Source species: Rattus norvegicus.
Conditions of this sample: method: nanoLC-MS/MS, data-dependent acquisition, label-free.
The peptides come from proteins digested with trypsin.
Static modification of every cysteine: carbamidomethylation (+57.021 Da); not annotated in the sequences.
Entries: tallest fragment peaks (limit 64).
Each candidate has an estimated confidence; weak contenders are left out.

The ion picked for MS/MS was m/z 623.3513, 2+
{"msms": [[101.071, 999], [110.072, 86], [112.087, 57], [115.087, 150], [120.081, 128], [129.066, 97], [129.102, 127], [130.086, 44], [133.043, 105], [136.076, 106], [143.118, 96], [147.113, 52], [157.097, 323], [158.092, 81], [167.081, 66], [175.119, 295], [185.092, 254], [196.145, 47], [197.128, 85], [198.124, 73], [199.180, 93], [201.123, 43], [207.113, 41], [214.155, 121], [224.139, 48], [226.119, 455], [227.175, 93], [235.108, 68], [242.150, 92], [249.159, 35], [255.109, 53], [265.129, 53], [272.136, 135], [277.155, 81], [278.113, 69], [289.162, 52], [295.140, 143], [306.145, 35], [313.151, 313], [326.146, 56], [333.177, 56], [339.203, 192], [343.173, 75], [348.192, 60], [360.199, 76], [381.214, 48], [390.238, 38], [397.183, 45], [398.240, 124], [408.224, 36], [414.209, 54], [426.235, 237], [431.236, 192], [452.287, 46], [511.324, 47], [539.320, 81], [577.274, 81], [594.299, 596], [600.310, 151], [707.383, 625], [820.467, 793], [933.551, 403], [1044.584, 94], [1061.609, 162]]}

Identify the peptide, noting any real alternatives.
SPQLLIYAANR
Confidence: 99%
Next best: none in contention

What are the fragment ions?
101.071 immonium Q, 820.467 y7, 707.383 y6, 594.299 y5, 226.119 PQ internal, 933.551 y8, 157.097 a2, 313.151 b3, 175.119 y1, 185.092 b2, 426.235 b4, 431.236 y4, 339.203 PQL internal, 1061.609 y9, 295.140 b3-H2O, 272.136 y2-NH3, 398.240 a4, 214.155 QL-CO internal, 136.076 immonium Y, 1044.584 y9-NH3, 227.175 LL internal, 199.180 LL-CO internal, 242.150 QL internal, 158.092 y1-NH3, 539.320 b5, 277.155 IY internal, 577.274 y5-NH3, 360.199 y3, 343.173 y3-NH3, 198.124 PQ-CO internal, 235.108 YA internal, 167.081 b2-H2O, 348.192 IYA internal, 112.087 immonium R-NH3, 414.209 y4-NH3, 289.162 y2, 511.324 a5, 452.287 PQLL internal, 207.113 YA-CO internal, 390.238 LIY internal, 408.224 b4-H2O, 306.145 YAA internal, 249.159 IY-CO internal

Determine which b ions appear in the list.
b2, b3, b4 and b5.